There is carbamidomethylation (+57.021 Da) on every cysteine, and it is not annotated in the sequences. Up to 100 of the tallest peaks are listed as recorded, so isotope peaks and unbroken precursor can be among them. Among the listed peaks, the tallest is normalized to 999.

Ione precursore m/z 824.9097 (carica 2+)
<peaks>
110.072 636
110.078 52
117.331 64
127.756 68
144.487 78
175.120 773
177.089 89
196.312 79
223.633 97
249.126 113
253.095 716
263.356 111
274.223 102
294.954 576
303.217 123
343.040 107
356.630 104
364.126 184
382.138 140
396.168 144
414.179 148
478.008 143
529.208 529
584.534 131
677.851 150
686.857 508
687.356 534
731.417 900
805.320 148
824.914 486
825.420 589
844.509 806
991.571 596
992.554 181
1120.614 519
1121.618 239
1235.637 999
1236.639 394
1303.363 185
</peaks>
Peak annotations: 175.12 -> y1; 303.22 -> y2; 731.42 -> y6; 844.51 -> y7; 991.57 -> y8; 1120.61 -> y9; 1235.64 -> y10; 686.86 -> y11++; 414.18 -> b3; 529.21 -> b4; 805.32 -> b6; 677.85 -> y11-H2O++; 396.17 -> b3-H2O; 249.13 -> a2; 824.91 -> p++; 253.10 -> int HD; 364.13 -> int EHD-H2O; 382.14 -> int EHD; 110.07 -> H immonium; 687.36 -> y11++ M+1; 825.42 -> p++ M+1; 1121.62 -> y9 M+1; 1236.64 -> y10 M+1
Putative IDs:
#1 FEHDEFLSNNLKR [confident, 99%]
Mass error: +2.6 ppm; Matched intensity: 83%; Neutral mass: 1647.805 Da; Order not fixed by the main ion series: F1-E2, S8-L11

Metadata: The sample under study is from Homo sapiens. The method of fragmentation was HCD.